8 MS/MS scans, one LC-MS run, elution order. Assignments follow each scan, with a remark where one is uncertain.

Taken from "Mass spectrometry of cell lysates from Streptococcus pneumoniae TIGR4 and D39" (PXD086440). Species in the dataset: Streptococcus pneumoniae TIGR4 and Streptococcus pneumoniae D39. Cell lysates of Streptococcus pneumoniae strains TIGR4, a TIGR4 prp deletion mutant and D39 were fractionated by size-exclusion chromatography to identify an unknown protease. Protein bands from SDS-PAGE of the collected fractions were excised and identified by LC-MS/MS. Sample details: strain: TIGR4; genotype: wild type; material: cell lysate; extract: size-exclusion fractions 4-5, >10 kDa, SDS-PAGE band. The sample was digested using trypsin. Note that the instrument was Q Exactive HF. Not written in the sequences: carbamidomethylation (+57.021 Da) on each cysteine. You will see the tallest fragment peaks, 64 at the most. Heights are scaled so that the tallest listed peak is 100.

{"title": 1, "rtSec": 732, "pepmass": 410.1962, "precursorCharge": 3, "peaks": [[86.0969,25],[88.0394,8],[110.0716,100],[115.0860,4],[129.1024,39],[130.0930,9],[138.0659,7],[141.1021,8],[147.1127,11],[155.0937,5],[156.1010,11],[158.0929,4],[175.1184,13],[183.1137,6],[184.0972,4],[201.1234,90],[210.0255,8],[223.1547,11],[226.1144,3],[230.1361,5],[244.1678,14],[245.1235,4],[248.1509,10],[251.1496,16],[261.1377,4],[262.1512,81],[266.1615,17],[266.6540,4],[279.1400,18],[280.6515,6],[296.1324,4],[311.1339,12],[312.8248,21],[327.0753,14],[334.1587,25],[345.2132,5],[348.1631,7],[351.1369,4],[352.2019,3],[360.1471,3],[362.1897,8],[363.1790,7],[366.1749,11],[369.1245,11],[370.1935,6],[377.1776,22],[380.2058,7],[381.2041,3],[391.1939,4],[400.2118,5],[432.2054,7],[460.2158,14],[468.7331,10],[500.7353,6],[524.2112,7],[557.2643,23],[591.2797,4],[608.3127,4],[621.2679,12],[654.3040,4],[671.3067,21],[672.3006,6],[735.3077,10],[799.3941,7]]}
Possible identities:
- DIHKNPM[Oxidation]DSR: very high, 99%
Interpreted peaks: imm(H) (110.0716), a2+ (201.1234), y2+ (262.1512), y8+++ (334.1587), imm(L/I) (86.0969), y5-CH4SO+ (557.2643), y3+ (377.1776), y6-CH4SO+ (671.3067), internal HK (266.1615), internal IH (251.1496), y4-CH4SO+ (460.2158), y1+ (175.1184), y5+ (621.2679), y5++ (311.1339), internal IH-CO (223.1547), b3+ (366.1749), y6+ (735.3077), y8-CH4SO++ (468.7331), a1+ (88.0394), b3-H2O+ (348.1631), y7++ (432.2054), internal HKN (380.2058), y4+ (524.2112), y8++ (500.7353), y2-NH3+ (245.1235), b5-NH3+ (591.2797), y1-NH3+ (158.0929), b5+ (608.3127), y3-NH3+ (360.1471)

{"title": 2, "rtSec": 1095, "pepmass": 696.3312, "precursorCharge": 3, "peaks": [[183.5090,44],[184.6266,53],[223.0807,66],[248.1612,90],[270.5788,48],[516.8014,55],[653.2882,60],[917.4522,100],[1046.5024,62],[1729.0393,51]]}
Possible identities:
- QTTDQEGPAIEPEKAEDTK: low, 60%
- something unlisted: low, 40%
Interpreted peaks: y8+ (917.4522), y2+ (248.1612), y9+ (1046.5024)

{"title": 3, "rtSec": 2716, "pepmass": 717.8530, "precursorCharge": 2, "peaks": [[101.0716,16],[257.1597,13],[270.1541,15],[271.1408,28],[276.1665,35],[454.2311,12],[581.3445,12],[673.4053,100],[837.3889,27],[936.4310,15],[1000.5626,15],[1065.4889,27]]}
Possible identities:
- AAQVEVFNGQDTR: high, 90%
Interpreted peaks: y2+ (276.1665), b3+ (271.1408), y7+ (837.3889), y9+ (1065.4889), imm(Q) (101.0716)

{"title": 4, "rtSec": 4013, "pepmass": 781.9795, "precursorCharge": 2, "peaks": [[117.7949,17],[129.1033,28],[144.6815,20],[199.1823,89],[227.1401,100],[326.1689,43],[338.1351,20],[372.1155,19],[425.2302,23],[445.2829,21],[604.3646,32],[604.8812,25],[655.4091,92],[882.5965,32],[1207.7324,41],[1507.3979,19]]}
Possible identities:
- LIEPEVVKPIQGLK: low, 60%
- something unlisted: low, 40%
Interpreted peaks: y6+ (655.4091), a2+ (199.1823), internal PEV (326.1689), y11+ (1207.7324), y11++ (604.3646), y1-H2O+ (129.1033), y4+ (445.2829)

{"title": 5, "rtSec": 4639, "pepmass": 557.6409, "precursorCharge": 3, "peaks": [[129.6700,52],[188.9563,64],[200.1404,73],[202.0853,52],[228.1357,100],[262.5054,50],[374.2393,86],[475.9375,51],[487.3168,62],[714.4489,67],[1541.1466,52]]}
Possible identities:
- NSVGDNVSAINLLNIK: high, 90%
Interpreted peaks: y3+ (374.2393), y6+ (714.4489), y4+ (487.3168), b2+ (202.0853)

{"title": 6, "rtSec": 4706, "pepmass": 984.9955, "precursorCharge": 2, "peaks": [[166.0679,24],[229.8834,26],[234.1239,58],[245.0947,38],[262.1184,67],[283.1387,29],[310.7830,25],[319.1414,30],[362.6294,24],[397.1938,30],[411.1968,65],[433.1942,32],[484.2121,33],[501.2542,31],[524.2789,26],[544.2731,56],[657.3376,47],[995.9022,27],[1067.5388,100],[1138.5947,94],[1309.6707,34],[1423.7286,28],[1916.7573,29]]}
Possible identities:
- NFNGIDGIAPNAQIFSYK: high, 90%
Interpreted peaks: y9+ (1067.5388), y10+ (1138.5947), b2+ (262.1184), internal PNAQ (411.1968), a2+ (234.1239), y4+ (544.2731), b2-NH3+ (245.0947), internal FNG (319.1414), internal APN (283.1387), y13+ (1423.7286), internal PNAQI (524.2789)

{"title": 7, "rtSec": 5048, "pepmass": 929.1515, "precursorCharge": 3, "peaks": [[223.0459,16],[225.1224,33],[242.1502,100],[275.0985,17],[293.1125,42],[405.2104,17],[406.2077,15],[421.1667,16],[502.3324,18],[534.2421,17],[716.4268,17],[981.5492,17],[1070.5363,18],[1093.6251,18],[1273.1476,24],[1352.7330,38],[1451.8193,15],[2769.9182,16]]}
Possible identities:
- LQYEISTLEQEVATAQHQVDNLKK: high, 90%
Interpreted peaks: b2+ (242.1502), internal YE (293.1125), y12+ (1352.7330), b2-NH3+ (225.1224), y4+ (502.3324), y6+ (716.4268), b3+ (405.2104), y8+ (981.5492), y13+ (1451.8193)

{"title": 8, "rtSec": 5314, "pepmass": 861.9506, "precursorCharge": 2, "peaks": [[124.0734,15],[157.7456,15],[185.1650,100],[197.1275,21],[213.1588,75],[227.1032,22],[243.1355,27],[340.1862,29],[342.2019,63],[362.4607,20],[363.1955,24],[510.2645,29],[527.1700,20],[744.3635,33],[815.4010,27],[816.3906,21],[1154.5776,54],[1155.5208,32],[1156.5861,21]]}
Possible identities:
- VIEINPEIASFFSEK: high, 90%
Interpreted peaks: a2+ (185.1650), b2+ (213.1588), b3+ (342.2019), y10+ (1154.5776), y6+ (744.3635), y4+ (510.2645), internal PEI (340.1862), y7+ (815.4010), internal IE (243.1355), y3+ (363.1955), internal PE (227.1032)